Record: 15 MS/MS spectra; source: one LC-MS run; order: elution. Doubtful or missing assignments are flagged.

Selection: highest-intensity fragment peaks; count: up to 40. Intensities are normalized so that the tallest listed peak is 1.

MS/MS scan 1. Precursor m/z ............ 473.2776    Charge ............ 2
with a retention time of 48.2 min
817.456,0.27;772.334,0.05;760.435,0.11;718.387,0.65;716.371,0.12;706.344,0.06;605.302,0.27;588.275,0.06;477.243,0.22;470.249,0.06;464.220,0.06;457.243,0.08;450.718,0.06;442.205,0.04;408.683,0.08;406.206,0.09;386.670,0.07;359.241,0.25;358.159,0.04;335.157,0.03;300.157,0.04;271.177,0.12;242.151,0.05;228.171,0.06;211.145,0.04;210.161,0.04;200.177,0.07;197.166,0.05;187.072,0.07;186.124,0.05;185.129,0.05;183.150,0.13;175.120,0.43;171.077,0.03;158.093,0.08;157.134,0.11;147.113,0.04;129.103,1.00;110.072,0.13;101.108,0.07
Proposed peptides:
1. KVLQAGSSR | 99%
Modifications: none | Intensity explained: 45% | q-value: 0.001 | Residues the ladder does not order: G6-S8
Fragment annotation: 175.120 -> y1 +R | 406.206 -> y4 +GSS | 477.243 -> y5 +A | 605.302 -> y6 +Q | 718.387 -> y7 +L | 817.456 -> y8 +V | 228.171 -> b2 +KV | 158.093 -> y1-NH3 | 588.275 -> y6-NH3 | 210.161 -> b2-H2O | 211.145 -> b2-NH3 | 101.108 -> a1 | 200.177 -> a2 | 242.151 -> LQ internal

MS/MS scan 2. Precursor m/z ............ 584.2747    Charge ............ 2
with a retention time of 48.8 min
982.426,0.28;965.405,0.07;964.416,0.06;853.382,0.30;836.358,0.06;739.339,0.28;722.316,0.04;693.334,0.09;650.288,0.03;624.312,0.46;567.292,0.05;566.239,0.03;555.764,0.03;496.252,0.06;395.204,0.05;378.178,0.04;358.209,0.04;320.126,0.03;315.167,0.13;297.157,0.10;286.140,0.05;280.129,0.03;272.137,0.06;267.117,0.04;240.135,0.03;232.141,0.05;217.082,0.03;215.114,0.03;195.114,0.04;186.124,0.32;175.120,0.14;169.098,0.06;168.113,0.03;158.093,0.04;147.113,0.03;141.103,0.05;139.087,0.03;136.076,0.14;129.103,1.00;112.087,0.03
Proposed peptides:
1. GKENN(+0.98)GATYGR | 99%
Modifications: deamidation on N5 | Intensity explained: 64% | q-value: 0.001 | Residues the ladder does not order: none
Fragment annotation: 175.120 -> y1 +R | 232.141 -> y2 +G | 395.204 -> y3 +Y | 496.252 -> y4 +T | 567.292 -> y5 +A | 624.312 -> y6 +G | 739.339 -> y7 +N(+0.98) | 853.382 -> y8 +N | 982.426 -> y9 +E | 555.764 -> y10(2+) +K | 186.124 -> b2 +GK | 315.167 -> b3 +E | 158.093 -> y1-NH3 | 215.114 -> y2-NH3 | 378.178 -> y3-NH3 | 722.316 -> y7-NH3 | 836.358 -> y8-NH3 | 964.416 -> y9-H2O | 965.405 -> y9-NH3 | 168.113 -> b2-H2O | 169.098 -> b2-NH3 | 297.157 -> b3-H2O | 112.087 -> immonium R-NH3 | 136.076 -> immonium Y

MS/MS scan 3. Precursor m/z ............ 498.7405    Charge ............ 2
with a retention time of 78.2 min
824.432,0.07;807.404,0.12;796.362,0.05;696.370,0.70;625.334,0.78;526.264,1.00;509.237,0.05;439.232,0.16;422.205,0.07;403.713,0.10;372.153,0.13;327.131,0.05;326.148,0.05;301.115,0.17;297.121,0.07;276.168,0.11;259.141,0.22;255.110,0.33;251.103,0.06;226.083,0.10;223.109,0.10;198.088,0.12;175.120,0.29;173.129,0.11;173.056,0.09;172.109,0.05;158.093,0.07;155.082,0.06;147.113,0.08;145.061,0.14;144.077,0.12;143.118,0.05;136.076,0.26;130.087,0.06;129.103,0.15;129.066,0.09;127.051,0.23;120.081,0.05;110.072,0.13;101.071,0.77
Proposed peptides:
1. (+27.99)-GSQAVSYTR | 85%
2. GS(+27.99)QAVSYTR | 5%
Positional isomers that this scan does not fully resolve.
Modifications: formylation on the N-terminus | Intensity explained: 74% | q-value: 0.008 | Residues the ladder does not order: G1-S2
Fragment annotation for the leading candidate: 175.120 -> y1 +R | 276.168 -> y2 +T | 439.232 -> y3 +Y | 526.264 -> y4 +S | 625.334 -> y5 +V | 696.370 -> y6 +A | 824.432 -> y7 +Q | 173.056 -> b2 +(+27.99)-GS | 301.115 -> b3 +Q | 372.153 -> b4 +A | 158.093 -> y1-NH3 | 259.141 -> y2-NH3 | 422.205 -> y3-NH3 | 509.237 -> y4-NH3 | 807.404 -> y7-NH3 | 403.713 -> y7-H2O(2+) | 145.061 -> a2 | 223.109 -> SY-CO internal | 251.103 -> SY internal | 101.071 -> immonium Q | 136.076 -> immonium Y

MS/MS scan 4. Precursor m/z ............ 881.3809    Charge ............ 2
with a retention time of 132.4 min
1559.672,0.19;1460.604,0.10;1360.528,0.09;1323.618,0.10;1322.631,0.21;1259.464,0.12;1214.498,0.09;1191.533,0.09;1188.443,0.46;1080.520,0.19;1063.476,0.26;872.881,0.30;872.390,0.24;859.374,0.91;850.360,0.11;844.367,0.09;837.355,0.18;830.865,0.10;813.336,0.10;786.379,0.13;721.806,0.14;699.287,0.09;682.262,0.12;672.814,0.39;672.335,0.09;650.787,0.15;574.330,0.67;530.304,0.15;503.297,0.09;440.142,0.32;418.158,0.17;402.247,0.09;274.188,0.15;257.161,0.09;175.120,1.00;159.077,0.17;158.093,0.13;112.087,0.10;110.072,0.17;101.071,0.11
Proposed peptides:
1. TGSGDIENYNDATQVR with a sodium ion in place of a proton (+21.982 Da); the site is not settled | 90%
Fragment annotation: 175.120 -> y1 +R | 274.188 -> y2 +V | 402.247 -> y3 +Q | 503.297 -> y4 +T | 574.330 -> y5 +A | 1080.520 -> y9 | 1322.631 -> y11 +IE | 830.865 -> y15(2+) | 159.077 -> b2 +TG | 440.142 -> b5 +SGD(+21.98) | 682.262 -> b7 +IE | 1188.443 -> b11 | 1259.464 -> b12 +A | 1360.528 -> b13 +T | 158.093 -> y1-NH3 | 257.161 -> y2-NH3 | 672.335 -> y6-NH3 | 786.379 -> y7-NH3 | 1063.476 -> y9-NH3 | 1191.533 -> y10-H2O | 721.806 -> y12-NH3(2+) | 872.390 -> precursor-H2O(2+) | 872.881 -> precursor-NH3(2+) | 101.071 -> immonium Q | 112.087 -> immonium R-NH3

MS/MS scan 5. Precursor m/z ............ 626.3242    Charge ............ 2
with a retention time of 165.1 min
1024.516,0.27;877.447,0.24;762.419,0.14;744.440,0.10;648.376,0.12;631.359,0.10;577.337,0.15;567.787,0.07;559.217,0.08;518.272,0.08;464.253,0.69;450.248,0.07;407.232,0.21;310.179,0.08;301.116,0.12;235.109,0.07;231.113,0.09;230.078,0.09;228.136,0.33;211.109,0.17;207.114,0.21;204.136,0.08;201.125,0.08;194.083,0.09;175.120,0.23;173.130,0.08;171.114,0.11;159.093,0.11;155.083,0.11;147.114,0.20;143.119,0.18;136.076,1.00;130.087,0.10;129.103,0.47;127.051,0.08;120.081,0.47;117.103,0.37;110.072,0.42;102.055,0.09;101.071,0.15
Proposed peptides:
1. VQFNS(+27.99)AIGPYK | 85%
Modifications: formylation on S5 | Intensity explained: 68% | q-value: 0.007 | Residues the ladder does not order: V1-Q2, N4-S5
Fragment annotation: 147.114 -> y1 +K | 310.179 -> y2 +Y | 407.232 -> y3 +P | 464.253 -> y4 +G | 577.337 -> y5 +I | 648.376 -> y6 +A | 877.447 -> y8 +NS(+27.99) | 1024.516 -> y9 +F | 228.136 -> b2 +VQ | 129.103 -> y1-H2O | 130.087 -> y1-NH3 | 567.787 -> y10-H2O(2+) | 211.109 -> b2-NH3 | 143.119 -> IG-CO internal | 155.083 -> GP internal | 171.114 -> IG internal | 230.078 -> NS(+27.99) internal | 301.116 -> NS(+27.99)A internal | 101.071 -> immonium Q | 120.081 -> immonium F | 136.076 -> immonium Y

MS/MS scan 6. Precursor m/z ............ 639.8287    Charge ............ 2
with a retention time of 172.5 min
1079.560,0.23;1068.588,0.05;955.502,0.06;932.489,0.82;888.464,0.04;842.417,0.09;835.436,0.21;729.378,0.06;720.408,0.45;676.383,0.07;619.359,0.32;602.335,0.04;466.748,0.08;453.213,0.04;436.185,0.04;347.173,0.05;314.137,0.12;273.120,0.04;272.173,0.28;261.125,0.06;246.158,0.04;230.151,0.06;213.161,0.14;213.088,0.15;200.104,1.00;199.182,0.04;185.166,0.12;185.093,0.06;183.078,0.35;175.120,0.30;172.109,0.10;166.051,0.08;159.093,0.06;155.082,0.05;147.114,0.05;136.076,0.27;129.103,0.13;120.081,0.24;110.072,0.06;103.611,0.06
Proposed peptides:
1. AQFPDTPYIAR | 99%
Modifications: none | Intensity explained: 75% | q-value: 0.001 | Residues the ladder does not order: A1-Q2, P7-I9
Fragment annotation: 175.120 -> y1 +R | 246.158 -> y2 +A | 619.359 -> y5 +PYI | 720.408 -> y6 +T | 835.436 -> y7 +D | 932.489 -> y8 +P | 466.748 -> y8(2+) | 1079.560 -> y9 +F | 200.104 -> b2 +AQ | 347.173 -> b3 +F | 602.335 -> y5-NH3 | 183.078 -> b2-NH3 | 172.109 -> a2 | 185.093 -> PD-CO internal | 213.088 -> PD internal | 261.125 -> PY internal | 314.137 -> PDT internal | 120.081 -> immonium F | 136.076 -> immonium Y

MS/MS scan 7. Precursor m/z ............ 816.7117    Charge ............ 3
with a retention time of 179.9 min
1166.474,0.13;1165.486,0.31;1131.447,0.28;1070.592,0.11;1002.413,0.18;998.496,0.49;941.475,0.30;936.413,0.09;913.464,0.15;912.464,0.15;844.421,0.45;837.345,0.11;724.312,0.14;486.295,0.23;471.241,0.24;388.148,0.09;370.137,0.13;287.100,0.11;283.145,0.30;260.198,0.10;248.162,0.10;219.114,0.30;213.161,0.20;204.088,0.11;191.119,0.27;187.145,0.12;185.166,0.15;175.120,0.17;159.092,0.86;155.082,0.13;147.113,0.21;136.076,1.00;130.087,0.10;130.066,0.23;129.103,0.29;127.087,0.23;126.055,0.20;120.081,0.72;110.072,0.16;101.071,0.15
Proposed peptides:
1. YFEN(-17.03)GKDVNDWVGPPNDNGVTK | 35%
Fragment annotation: 147.113 -> y1 +K | 248.162 -> y2 +T | 844.421 -> y8 | 941.475 -> y9 +P | 471.241 -> y9(2+) | 998.496 -> y10 +G | 837.345 -> b7 | 936.413 -> b8 +V | 1165.486 -> b10 +ND | 129.103 -> y1-H2O | 130.087 -> y1-NH3 | 283.145 -> a2 | 127.087 -> GP-CO internal | 155.082 -> GP internal | 287.100 -> DNG internal | 120.081 -> immonium F | 136.076 -> immonium Y | 159.092 -> immonium W

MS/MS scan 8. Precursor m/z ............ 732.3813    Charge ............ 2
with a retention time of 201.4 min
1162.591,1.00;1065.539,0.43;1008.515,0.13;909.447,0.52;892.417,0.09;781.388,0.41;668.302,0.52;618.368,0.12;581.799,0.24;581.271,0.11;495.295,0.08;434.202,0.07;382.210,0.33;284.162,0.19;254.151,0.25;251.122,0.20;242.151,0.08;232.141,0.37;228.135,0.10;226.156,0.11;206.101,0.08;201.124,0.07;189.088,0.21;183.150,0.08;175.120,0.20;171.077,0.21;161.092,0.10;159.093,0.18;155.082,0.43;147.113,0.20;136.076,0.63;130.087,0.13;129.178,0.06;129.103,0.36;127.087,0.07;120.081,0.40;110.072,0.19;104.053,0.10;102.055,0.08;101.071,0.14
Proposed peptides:
1. STLPGVQISFSDGR | 99%
Modifications: none | Intensity explained: 73% | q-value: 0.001 | Peptide ends: one end was not made by the enzyme | Residues the ladder does not order: S1-T2, S11-D12
Fragment annotation: 175.120 -> y1 +R | 232.141 -> y2 +G | 434.202 -> y4 +SD | 581.271 -> y5 +F | 668.302 -> y6 +S | 781.388 -> y7 +I | 909.447 -> y8 +Q | 1008.515 -> y9 +V | 1065.539 -> y10 +G | 1162.591 -> y11 +P | 581.799 -> y11(2+) | 189.088 -> b2 +ST | 892.417 -> y8-NH3 | 171.077 -> b2-H2O | 284.162 -> b3-H2O | 161.092 -> a2 | 127.087 -> PG-CO internal | 155.082 -> PG internal | 201.124 -> IS internal | 228.135 -> VQ internal | 242.151 -> QI internal | 254.151 -> PGV internal | 382.210 -> PGVQ internal | 495.295 -> PGVQI internal | 101.071 -> immonium Q | 120.081 -> immonium F

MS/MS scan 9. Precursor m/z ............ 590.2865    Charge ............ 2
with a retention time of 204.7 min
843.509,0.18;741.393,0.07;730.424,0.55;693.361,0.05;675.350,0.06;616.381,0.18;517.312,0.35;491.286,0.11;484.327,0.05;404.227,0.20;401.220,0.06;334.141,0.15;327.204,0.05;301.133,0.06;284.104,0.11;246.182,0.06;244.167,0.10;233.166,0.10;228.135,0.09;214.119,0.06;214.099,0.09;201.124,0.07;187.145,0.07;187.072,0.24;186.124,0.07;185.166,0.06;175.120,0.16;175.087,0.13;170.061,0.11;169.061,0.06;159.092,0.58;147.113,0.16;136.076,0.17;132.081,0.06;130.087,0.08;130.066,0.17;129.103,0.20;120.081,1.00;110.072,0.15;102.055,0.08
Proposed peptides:
1. WNWW(+15.99)GSTVK | 70%
Fragment annotation: 147.113 -> y1 +K | 246.182 -> y2 +V | 491.286 -> y5 +GST | 693.361 -> y6 +W(+15.99) | 301.133 -> b2 +WN | 129.103 -> y1-H2O | 130.087 -> y1-NH3 | 675.350 -> y6-H2O | 284.104 -> b2-NH3 | 159.092 -> immonium W

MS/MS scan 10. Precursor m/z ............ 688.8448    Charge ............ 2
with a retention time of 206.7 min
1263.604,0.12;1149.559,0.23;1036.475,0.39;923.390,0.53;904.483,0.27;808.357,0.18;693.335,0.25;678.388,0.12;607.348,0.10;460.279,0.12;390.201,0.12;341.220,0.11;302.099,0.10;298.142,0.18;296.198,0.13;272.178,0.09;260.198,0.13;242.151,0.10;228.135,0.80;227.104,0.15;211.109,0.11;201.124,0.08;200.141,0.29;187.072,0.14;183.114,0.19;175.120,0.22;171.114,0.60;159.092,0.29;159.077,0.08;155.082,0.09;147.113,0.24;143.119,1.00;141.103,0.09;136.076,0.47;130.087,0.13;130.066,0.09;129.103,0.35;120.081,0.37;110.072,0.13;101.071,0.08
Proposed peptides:
1. INLLDDNQFT(+27.99)R | 85%
Modifications: formylation on T10 | Intensity explained: 40% | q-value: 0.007 | Residues the ladder does not order: N7-T10
Fragment annotation: 175.120 -> y1 +R | 693.335 -> y5 | 808.357 -> y6 +D | 923.390 -> y7 +D | 1036.475 -> y8 +L | 1149.559 -> y9 +L | 1263.604 -> y10 +N | 228.135 -> b2 +IN | 341.220 -> b3 +L | 211.109 -> b2-NH3 | 200.141 -> a2 | 101.071 -> immonium Q | 120.081 -> immonium F

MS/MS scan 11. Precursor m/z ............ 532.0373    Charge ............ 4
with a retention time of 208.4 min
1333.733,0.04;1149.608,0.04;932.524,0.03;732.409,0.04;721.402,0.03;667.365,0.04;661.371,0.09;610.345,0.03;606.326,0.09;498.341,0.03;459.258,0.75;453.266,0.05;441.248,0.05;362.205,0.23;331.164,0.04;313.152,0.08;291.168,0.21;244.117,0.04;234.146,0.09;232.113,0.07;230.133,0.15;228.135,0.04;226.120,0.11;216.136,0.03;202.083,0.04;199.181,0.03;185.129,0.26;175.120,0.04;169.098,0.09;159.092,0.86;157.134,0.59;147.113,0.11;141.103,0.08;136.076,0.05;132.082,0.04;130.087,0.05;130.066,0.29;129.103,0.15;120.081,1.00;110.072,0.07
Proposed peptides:
1. AILDKLHNLNSNWFPAGSK | 99%
Modifications: none | Intensity explained: 86% | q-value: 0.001 | Residues the ladder does not order: A1-I2, L3-N8, L9-S11
Fragment annotation: 147.113 -> y1 +K | 234.146 -> y2 +S | 291.168 -> y3 +G | 362.205 -> y4 +A | 459.258 -> y5 +P | 230.133 -> y5(2+) | 606.326 -> y6 +F | 185.129 -> b2 +AI | 453.266 -> b8(2+) | 610.345 -> b11(2+) +LNS | 1333.733 -> b12 +N | 667.365 -> b12(2+) | 129.103 -> y1-H2O | 130.087 -> y1-NH3 | 216.136 -> y2-H2O | 441.248 -> y5-H2O | 157.134 -> a2 | 141.103 -> PA-CO internal | 169.098 -> PA internal | 202.083 -> NS internal | 226.120 -> PAG internal | 228.135 -> NL internal | 313.152 -> PAGS internal | 110.072 -> immonium H | 120.081 -> immonium F | 159.092 -> immonium W

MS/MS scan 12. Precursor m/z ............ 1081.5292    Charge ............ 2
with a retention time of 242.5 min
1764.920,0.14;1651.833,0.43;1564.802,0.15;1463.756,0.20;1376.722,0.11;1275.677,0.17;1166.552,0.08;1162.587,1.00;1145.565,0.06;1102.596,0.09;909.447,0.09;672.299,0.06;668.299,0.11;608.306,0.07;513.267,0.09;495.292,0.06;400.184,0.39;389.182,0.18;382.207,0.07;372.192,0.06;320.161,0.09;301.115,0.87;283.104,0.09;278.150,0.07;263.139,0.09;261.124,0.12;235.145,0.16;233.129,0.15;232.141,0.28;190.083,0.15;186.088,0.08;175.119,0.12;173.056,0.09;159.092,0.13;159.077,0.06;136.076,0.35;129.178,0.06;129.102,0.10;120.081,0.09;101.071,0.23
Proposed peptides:
1. VYGTPYQWGPNLLM(+15.99)YNTK at M+1 | 35%
Fragment annotation: 672.299 -> y5 | 263.139 -> b2 +VY | 320.161 -> b3 +G | 129.102 -> y1-H2O | 608.306 -> y5-CH4SO | 1102.596 -> y10-CH4SO | 235.145 -> a2 | 101.071 -> immonium Q | 136.076 -> immonium Y | 159.092 -> immonium W

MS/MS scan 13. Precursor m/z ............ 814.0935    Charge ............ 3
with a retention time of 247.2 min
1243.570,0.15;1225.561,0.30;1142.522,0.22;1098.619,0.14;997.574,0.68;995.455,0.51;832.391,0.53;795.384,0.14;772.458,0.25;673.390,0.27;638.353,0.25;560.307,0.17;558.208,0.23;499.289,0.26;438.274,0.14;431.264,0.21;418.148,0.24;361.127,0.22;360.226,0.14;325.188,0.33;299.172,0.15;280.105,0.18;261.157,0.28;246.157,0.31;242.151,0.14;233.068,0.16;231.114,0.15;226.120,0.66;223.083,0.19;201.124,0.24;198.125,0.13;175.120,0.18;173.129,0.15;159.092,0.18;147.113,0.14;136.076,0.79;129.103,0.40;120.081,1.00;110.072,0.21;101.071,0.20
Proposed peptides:
1. KM(+15.99)GP(+15.99)LSADYFTVTPQVLEAVGGK | 70%
Fragment annotation: 147.113 -> y1 +K | 261.157 -> y3 +GG | 360.226 -> y4 +V | 431.264 -> y5 +A | 560.307 -> y6 +E | 673.390 -> y7 +L | 772.458 -> y8 +V | 997.574 -> y10 +PQ | 499.289 -> y10(2+) | 1098.619 -> y11 +T | 832.391 -> b8 | 995.455 -> b9 +Y | 1142.522 -> b10 +F | 1243.570 -> b11 +T | 129.103 -> y1-H2O | 1225.561 -> b11-H2O | 173.129 -> LS-CO internal | 198.125 -> PQ-CO internal | 201.124 -> LS internal | 226.120 -> PQ internal | 325.188 -> PQV internal | 438.274 -> PQVL internal | 638.353 -> PQVLEA internal | 101.071 -> immonium Q | 120.081 -> immonium F | 136.076 -> immonium Y

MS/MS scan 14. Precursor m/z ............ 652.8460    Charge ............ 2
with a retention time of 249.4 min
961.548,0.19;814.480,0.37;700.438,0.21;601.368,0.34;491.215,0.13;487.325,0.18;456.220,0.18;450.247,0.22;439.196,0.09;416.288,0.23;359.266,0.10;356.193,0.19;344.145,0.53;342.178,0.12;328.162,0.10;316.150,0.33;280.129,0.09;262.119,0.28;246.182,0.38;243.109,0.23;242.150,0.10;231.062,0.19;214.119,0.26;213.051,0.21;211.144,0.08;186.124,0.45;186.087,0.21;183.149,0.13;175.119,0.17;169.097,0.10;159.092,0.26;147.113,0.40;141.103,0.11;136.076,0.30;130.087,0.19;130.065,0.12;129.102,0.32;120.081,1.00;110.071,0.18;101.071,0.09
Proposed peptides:
1. (+27.99)-SDLFNVNAGIVK | 85%
2. S(+27.99)DLFNVNAGIVK | 5%
Positional isomers that this scan does not fully resolve.
Modifications: formylation on the N-terminus | Intensity explained: 77% | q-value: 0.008 | Residues the ladder does not order: S1-D2
Fragment annotation for the leading candidate: 147.113 -> y1 +K | 246.182 -> y2 +V | 359.266 -> y3 +I | 416.288 -> y4 +G | 487.325 -> y5 +A | 601.368 -> y6 +N | 700.438 -> y7 +V | 814.480 -> y8 +N | 961.548 -> y9 +F | 231.062 -> b2 +(+27.99)-SD | 344.145 -> b3 +L | 491.215 -> b4 +F | 129.102 -> y1-H2O | 130.087 -> y1-NH3 | 213.051 -> b2-H2O | 316.150 -> a3 | 186.087 -> NA internal | 186.124 -> NV-CO internal | 214.119 -> NV internal | 242.150 -> AGI internal | 243.109 -> NAG internal | 262.119 -> FN internal | 328.162 -> NVN internal | 342.178 -> VNAG internal | 356.193 -> NAGI internal | 120.081 -> immonium F

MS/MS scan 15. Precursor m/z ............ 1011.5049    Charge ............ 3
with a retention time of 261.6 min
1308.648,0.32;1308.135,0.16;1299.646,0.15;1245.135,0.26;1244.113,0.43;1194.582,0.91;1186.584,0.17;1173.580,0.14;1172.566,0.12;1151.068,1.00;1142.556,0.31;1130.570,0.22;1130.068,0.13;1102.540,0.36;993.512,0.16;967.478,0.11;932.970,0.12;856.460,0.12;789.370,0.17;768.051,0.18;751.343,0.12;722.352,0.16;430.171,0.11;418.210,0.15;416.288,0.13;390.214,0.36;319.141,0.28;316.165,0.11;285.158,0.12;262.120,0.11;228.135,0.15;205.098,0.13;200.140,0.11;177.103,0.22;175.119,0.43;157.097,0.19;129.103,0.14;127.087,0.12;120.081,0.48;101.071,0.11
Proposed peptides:
1. GFGGVQVSPPNENVAIYNPFRP(+15.99)WWER | 20%
2. GFGGVQVSPPNENVAIYNPFRPW(+15.99)WER | 10%
3. GFGGVQVSPPNENVAIYNPFRPWW(+15.99)ER | 10%
Positional isomers that this scan does not fully resolve.
Fragment annotation for the leading candidate: 175.119 -> y1 +R | 789.370 -> y5 | 1102.540 -> y17(2+) | 1151.068 -> y18(2+) +P | 1194.582 -> y19(2+) +S | 1244.113 -> y20(2+) +V | 1308.135 -> y21(2+) +Q | 205.098 -> b2 +GF | 262.120 -> b3 +G | 319.141 -> b4 +G | 418.210 -> b5 +V | 1172.566 -> y8-NH3 | 1142.556 -> y18-NH3(2+) | 177.103 -> a2 | 390.214 -> a5 | 129.103 -> GV-CO internal | 157.097 -> GV internal | 200.140 -> VQ-CO internal | 228.135 -> VQ internal | 285.158 -> GVQ internal | 101.071 -> immonium Q | 120.081 -> immonium F | 1308.648 -> y21(2+) isotope

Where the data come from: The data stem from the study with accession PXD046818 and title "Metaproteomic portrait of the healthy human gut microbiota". Re-analysis of ten public label-free fecal metaproteomics datasets from healthy adults across several countries, aiming to define core and variable gut microbial functions and taxon contributions to metabolic pathways. Results are rank-based or averaged across datasets because preparation and analytical methods differ. Recorded for this sample: organism: human gut metagenome; material: feces; clinical group: healthy. Digestion protease: trypsin. Instrument: orbitrap; fragmentation: HCD.